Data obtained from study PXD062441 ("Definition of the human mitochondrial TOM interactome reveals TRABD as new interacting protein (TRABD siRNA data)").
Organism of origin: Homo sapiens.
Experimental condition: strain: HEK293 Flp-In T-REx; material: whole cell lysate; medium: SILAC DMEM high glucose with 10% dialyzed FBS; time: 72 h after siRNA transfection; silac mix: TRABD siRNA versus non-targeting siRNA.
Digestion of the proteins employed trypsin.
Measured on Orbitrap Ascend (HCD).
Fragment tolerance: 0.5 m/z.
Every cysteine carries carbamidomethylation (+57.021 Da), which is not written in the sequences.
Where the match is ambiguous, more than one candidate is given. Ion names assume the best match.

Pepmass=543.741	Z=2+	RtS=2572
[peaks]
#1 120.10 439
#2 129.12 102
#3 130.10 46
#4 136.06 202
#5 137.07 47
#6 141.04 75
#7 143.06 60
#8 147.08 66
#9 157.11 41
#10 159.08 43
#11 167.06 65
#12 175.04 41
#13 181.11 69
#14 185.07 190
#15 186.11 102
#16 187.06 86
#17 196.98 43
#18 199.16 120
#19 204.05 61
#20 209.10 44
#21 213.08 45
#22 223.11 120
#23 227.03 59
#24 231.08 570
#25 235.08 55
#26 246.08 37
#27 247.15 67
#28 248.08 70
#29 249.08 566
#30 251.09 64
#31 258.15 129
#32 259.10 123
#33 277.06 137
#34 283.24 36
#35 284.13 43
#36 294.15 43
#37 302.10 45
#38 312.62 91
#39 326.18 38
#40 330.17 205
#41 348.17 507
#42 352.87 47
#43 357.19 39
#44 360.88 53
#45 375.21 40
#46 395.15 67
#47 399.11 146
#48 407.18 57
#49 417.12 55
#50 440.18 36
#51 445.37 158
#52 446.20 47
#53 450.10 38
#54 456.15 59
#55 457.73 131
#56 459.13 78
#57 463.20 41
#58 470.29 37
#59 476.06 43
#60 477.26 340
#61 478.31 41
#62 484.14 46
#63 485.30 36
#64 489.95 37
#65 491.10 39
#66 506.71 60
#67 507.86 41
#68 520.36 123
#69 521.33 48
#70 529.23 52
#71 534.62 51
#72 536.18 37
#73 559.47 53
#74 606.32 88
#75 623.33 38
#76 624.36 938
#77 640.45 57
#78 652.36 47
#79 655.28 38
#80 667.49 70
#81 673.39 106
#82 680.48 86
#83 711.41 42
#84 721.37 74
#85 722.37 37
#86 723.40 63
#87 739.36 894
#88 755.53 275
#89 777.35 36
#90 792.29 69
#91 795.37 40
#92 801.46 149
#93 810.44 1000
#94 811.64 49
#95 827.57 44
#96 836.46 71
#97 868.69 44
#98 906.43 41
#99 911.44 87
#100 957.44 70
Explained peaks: 810.44 is y6, 624.36 is y4, 739.36 is y5, 249.08 is a2, 348.17 is y2 or b3, 120.10 is imm. F, 477.26 is y3, 330.17 is b3-H2O or y2-H2O, 136.06 is imm. Y, 185.07 is y1, 277.06 is b2, 312.62 is y4^2+, 606.32 is y4-H2O, 957.44 is y7, 811.64 is y6 13C, 478.31 is y3 13C, 463.20 is b4
Ranking:
  EFADFEYR[Label:13C(6)15N(4)], 99%
Mods: a heavy SILAC label on R8 | Chemical formula: C44[13C]6H65N7[15N]4O16 | Monoisotopic mass: 1085.4693 Da | Intensity explained: 49% | Bond coverage: 6 of 7 | Stretches of unproven order: E6-Y7